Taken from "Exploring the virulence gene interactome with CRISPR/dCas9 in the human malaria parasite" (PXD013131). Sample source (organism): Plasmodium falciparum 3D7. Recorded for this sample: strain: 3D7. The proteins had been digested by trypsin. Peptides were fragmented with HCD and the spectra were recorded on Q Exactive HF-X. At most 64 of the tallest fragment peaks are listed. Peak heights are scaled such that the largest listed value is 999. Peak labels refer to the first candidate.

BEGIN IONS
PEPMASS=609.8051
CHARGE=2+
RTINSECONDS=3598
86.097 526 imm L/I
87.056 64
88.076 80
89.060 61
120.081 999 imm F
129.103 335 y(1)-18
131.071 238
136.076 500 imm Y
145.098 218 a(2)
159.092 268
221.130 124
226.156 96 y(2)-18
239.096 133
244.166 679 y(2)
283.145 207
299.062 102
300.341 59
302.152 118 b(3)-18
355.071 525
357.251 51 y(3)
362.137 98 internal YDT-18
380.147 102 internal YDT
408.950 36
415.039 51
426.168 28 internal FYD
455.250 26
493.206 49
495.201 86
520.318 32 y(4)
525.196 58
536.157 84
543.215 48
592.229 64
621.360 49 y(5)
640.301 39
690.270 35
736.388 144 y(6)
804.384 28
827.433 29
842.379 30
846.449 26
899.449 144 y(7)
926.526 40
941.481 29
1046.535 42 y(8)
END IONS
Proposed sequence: ATFYDTYIPK [99%]
PTMs: none; Theoretical neutral mass: 1217.5968 Da; Mass error: -1.0 ppm; Explained intensity: 61%; Bonds covered: 7 of 9; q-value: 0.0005; Protein match: RNA (Uracil-5-)methyltransferase, putative (PF3D7_1133800, Q8II27); Protein positions: 137-146; Organism: Plasmodium falciparum